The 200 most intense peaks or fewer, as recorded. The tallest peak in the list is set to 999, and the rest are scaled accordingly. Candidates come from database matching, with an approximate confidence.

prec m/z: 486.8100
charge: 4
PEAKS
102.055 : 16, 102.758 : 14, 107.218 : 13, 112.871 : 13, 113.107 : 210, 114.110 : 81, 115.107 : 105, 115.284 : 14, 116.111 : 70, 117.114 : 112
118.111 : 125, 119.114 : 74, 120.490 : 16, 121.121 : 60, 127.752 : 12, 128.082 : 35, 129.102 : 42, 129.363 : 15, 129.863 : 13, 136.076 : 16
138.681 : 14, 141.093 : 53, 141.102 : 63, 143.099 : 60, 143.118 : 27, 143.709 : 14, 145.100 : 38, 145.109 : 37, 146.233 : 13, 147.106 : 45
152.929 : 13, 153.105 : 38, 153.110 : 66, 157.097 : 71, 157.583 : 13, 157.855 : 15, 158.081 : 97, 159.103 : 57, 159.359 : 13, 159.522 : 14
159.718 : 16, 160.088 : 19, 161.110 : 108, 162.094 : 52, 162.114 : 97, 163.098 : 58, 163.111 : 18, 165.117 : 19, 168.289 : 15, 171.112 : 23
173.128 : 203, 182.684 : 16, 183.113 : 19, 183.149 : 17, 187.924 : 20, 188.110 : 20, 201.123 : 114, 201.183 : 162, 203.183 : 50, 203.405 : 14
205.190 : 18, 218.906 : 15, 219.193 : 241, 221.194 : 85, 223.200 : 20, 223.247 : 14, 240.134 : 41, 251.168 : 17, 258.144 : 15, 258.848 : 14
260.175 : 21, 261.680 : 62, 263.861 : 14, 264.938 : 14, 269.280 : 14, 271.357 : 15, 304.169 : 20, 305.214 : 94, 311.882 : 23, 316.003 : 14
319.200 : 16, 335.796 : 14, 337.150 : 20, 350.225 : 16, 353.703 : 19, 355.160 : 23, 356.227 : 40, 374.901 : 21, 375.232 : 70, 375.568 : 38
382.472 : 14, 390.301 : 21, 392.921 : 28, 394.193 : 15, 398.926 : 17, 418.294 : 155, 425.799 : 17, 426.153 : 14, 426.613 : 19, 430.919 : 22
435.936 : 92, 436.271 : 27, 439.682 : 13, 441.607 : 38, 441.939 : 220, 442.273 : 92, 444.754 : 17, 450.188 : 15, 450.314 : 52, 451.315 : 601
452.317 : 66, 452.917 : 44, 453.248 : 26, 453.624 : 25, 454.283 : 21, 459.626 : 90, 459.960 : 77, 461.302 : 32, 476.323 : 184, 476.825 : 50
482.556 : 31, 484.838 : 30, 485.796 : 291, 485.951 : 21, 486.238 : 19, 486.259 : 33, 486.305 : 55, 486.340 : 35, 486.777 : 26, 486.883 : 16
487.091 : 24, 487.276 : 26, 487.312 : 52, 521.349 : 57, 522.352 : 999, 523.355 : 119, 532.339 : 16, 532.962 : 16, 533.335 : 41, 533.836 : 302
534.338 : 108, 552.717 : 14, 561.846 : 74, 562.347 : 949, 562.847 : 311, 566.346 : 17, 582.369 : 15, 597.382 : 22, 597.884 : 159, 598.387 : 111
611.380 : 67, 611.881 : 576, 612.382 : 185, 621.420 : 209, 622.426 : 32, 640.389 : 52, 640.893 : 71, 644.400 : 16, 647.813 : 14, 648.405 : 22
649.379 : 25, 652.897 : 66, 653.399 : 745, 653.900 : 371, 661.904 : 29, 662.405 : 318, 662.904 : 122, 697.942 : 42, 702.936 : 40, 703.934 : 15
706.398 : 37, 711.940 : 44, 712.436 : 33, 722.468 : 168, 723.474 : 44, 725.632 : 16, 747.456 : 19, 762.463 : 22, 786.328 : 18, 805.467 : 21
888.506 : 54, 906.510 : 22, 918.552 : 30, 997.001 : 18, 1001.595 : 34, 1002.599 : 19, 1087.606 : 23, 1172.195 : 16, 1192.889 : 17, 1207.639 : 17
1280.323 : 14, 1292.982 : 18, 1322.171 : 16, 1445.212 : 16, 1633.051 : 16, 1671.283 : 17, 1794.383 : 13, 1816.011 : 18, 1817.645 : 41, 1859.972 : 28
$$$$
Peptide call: (itraq8)-ITK(itraq8)DGVTVAK(itraq8) - 99%
Share of listed intensity explained: 61% | Bonds covered: 8 of 9
Annotated peaks: 113.107 reporter ion, 114.110 reporter ion, 115.107 reporter ion, 116.111 reporter ion, 117.114 reporter ion, 118.111 reporter ion, 119.114 reporter ion, 121.121 reporter ion, 129.102 internal-GV-CO, 143.118 internal-VA-CO, 157.097 internal-GV, 171.112 internal-VA, 173.128 internal-VT-CO, 183.113 internal-VT-H2O, 201.123 internal-VT, 240.134 internal-GVT-H2O, 258.144 internal-GVT, 261.680 y2++, 305.214 whole tag, 390.301 a1, 418.294 b1, 451.315 y1, 452.317 y1 isotope, 476.323 b3++, 476.825 b3++ isotope, 482.556 prec-NH3++++, 522.352 y2, 523.355 y2 isotope, 533.836 b4++, 534.338 b4++ isotope, 562.347 b5++, 562.847 b5++ isotope, 611.881 b6++, 612.382 b6++ isotope, 621.420 y3, 622.426 y3 isotope, 649.379 internal-TK(itraq8)D, 653.399 b7-H2O++, 653.900 b7-H2O++ isotope, 662.405 b7++, 662.904 b7++ isotope, 702.936 b8-H2O++, 706.398 internal-TK(itraq8)DG, 711.940 b8++, 712.436 b8++ isotope, 722.468 y4, 723.474 y4 isotope, 747.456 b9++

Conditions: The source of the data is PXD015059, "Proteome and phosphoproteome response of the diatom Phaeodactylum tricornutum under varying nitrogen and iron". The analysed material came from Phaeodactylum tricornutum. The data come from LTQ Orbitrap Velos.